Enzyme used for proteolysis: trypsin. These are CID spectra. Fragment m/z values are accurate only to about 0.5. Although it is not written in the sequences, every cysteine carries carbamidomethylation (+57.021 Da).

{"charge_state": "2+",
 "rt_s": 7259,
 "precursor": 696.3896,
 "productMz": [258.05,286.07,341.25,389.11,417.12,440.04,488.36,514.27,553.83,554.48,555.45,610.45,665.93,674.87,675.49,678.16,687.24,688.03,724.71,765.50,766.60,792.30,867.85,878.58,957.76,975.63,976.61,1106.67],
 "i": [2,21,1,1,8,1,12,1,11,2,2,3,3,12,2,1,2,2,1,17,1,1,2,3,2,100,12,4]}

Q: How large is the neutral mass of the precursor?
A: Result 1390.765 Da; calc: (m/z − 1.00728) × 2.

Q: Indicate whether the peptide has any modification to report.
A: Yes. On the peptide: carbamylation on the N-terminus.

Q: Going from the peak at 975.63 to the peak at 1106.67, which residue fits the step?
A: Gap 131.04: methionine (M), residue mass 131.04.

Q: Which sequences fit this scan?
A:
1. (carb)-ELMPLPISLAHK - 85%

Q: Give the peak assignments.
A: 765.50 -> y(7), 878.58 -> y(8), 975.63 -> y(9), 488.36 -> y(9)++, 1106.67 -> y(10), 553.83 -> y(10)++, 610.45 -> y(11)++, 286.07 -> b(2), 417.12 -> b(3), 514.27 -> b(4), 957.76 -> y(9)-H2O, 687.24 -> prec-H2O++, 766.60 -> y(7) iso1, 976.61 -> y(9) iso1

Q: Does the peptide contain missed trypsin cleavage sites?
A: There are none.

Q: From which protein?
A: S-adenosylmethionine synthase (metK, P54419), residues 146 to 157.

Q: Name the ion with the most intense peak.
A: That's y(9) at m/z 975.63, in other words the last 9 residues (PLPISLAHK), charge 1+.

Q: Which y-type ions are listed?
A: y7, y8, y9, y10 and y11.